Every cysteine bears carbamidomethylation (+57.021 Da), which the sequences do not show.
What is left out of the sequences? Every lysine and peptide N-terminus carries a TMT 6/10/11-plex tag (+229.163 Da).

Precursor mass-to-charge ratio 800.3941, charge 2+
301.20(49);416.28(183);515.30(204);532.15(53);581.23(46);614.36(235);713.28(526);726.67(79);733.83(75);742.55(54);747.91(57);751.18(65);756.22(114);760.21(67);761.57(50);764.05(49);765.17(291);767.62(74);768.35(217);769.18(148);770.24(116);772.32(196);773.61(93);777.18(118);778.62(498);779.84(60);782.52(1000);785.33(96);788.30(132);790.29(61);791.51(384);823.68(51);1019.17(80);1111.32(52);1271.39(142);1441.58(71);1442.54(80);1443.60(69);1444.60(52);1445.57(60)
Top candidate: VCSSCPVGTFTR
Match confidence: 0.90
Mods: only the fixed ones
Calculated mass: 1598.7748 Da
Error: -0.7 ppm
Backbone bonds with an ion: 4 of 11
Protein: Tumor necrosis factor receptor superfamily member 21 (TNFRSF21, O75509)
Location: 87-98
Species: Homo sapiens
Fragment assignments: 301.20: a1 | 581.23: y5 | 760.21: y7-NH3 | 777.18: y7 | 791.51: p-H2O²⁺ | 1019.17: b7 | 1111.32: y10 | 1271.39: y11

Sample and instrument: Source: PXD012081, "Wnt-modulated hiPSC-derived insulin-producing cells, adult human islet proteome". Taxon: Homo sapiens. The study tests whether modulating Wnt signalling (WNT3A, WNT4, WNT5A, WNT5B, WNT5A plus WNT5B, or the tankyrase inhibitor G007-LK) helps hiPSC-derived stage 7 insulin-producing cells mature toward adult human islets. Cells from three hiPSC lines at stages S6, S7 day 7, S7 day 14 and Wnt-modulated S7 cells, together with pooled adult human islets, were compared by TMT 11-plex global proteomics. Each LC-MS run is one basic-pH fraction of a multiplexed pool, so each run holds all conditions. The sample: run type: fraction series; material: hiPSC-derived pancreatic endocrine cells and adult pancreatic islets (mixed in TMT pool); extract: basic pH reversed-phase peptide fraction. For digestion, trypsin was used. Fragment spectra were generated by CID and measured on Orbitrap Fusion. Fragment m/z values are accurate only to about 0.5.